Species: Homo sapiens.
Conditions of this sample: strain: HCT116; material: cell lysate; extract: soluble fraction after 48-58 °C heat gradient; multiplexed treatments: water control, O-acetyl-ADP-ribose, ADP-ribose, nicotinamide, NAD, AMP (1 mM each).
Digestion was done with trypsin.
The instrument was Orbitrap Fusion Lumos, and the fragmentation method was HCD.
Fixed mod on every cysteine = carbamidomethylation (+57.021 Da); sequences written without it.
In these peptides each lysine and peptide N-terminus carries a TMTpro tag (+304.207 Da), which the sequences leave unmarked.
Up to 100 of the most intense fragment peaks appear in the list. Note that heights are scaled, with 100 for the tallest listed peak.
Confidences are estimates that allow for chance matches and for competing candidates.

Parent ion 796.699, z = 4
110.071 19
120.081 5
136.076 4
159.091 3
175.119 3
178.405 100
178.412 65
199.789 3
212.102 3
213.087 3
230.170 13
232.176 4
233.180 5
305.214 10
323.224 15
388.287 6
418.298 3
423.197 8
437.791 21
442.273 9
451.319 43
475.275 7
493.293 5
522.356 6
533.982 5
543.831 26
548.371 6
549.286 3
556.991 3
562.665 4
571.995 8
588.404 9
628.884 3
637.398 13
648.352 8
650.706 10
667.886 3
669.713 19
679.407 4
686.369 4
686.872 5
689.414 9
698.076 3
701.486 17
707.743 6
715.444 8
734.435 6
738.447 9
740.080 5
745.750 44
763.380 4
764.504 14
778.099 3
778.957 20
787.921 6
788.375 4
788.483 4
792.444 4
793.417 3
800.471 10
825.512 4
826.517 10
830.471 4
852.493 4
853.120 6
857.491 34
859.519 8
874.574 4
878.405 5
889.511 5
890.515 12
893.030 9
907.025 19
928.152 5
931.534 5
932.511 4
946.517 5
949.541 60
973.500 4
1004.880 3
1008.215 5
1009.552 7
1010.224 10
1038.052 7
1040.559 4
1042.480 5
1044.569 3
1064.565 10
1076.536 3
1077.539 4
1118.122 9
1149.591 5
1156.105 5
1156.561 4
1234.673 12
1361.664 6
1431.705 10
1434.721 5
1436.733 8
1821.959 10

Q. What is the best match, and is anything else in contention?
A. HKPDLGTLENVHGLDPNTWK, 99%

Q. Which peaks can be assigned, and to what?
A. 949.541 = y5, 745.750 = b15(3+), 451.319 = y1, 857.491 = b10(2+), 543.831 = b4(2+), 437.791 = b2(2+), 110.071 = imm(H), 669.713 = b13(3+), 907.025 = b11(2+), 637.398 = y2, 1234.673 = y8, 650.706 = b12(3+), 800.471 = b9(2+), 305.214 = tag ion, 1064.565 = y6, 1118.122 = b15(2+), 738.447 = y3, 442.273 = b1, 571.995 = b10(3+), 423.197 = int HGLD, 475.275 = y5(2+), 533.982 = b9(3+), 931.534 = y5-H2O, 686.872 = y9(2+) isotope, 1040.559 = y16-H2O(2+), 792.444 = p-NH3(4+), 686.369 = y9(2+), 932.511 = y5-NH3, 852.493 = y4, 679.407 = b7(2+), 874.574 = b2, 628.884 = b6(2+), 212.102 = int PN, 778.099 = b16(3+), 213.087 = int PD, 159.091 = imm(W)

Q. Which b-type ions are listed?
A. b1, b2, b4, b6, b7, b9, b10, b11, b12, b13, b15 and b16.

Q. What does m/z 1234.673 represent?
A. m/z: 1234.673 | Ion: y8 | Description: the last 8 residues (GLDPNTWK), charge 1+

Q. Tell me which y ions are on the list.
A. y1, y2, y3, y4, y5, y6, y8 and y9.